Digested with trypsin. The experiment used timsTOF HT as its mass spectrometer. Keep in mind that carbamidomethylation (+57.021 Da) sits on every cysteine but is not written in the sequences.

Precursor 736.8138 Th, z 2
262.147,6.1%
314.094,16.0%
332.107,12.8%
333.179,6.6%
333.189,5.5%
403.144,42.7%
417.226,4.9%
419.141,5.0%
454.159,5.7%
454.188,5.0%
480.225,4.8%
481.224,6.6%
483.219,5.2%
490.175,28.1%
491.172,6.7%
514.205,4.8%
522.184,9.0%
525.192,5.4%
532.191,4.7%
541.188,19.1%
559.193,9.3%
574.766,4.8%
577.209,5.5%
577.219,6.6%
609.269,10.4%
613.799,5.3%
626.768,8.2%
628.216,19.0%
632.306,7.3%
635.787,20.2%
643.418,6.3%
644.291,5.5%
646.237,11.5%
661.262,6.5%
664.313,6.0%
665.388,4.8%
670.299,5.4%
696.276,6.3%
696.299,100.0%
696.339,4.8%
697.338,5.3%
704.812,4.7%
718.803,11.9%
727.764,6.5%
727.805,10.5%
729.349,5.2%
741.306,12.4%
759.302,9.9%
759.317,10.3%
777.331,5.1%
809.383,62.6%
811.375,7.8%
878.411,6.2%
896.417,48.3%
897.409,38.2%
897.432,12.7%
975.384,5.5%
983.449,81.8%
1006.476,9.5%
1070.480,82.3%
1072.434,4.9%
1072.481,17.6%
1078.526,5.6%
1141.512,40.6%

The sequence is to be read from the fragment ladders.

For the precursor at m/z 736.8138 in charge state 2+, the neutral mass is 1471.613 Da.

The y-ion series, read from the C-terminus, with a start of 19.018 (water plus a proton):
y2 262.147: +243.129 = a gap that could be D + K, or R + S
y3 333.189: +71.042 = A
y4 480.225: +147.036 = M(+15.99)
y5 609.269: +129.044 = E
y6 696.299: +87.030 = S
y7 809.383: +113.084 = L/I
y8 896.417: +87.034 = S
y9 983.449: +87.032 = S
y10 1070.480: +87.031 = S
y11 1141.512: +71.032 = A
Step from the last y ion to MH+: 331.11 = residues not identified by this step

The b series goes from the N-terminus, and its starting value is a proton (1.007):
b? 332.107: +331.100 = residues not identified by this step
b? 403.144: +71.037 = A
b? 490.175: +87.031 = S
b? 577.209: +87.034 = S
b? 777.331: +200.122 = a gap that could be L/I + S, or T + V

Combined: [gap 331.100]ASSSLSEM[Oxidation]A[gap 243.129]. These steps give only the mass of each gap. Mass does not tell L from I, so L stands for either.

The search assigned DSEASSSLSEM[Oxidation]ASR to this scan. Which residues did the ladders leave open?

DSE accounts for the 331.100 gap (calc. 331.102).
SR accounts for the 243.129 gap (calc. 243.133).
Whole peptide: calculated 1471.610 Da, measured 1471.613.

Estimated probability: 0.99
Peaks accounted for: 262.147 is y2+ | 333.189 is y3+ | 480.225 is y4+ | 609.269 is y5+ | 696.299 is y6+ | 809.383 is y7+ | 896.417 is y8+ | 983.449 is y9+ | 1070.480 is y10+ | 1141.512 is y11+ | 635.787 is y12++ | 332.107 is b3+ | 403.144 is b4+ | 490.175 is b5+ | 577.209 is b6+ | 777.331 is b8+ | 878.411 is y8-H2O+ | 483.219 is y9-H2O++ | 1006.476 is y10-CH4SO+ | 626.768 is y12-H2O++ | 670.299 is y13-H2O++ | 314.094 is b3-H2O+ | 559.193 is b6-H2O+ | 646.237 is b7-H2O+ | 759.317 is b8-H2O+ | 975.384 is b10-H2O+ | 704.812 is parent-CH4SO++ | 727.805 is parent-H2O++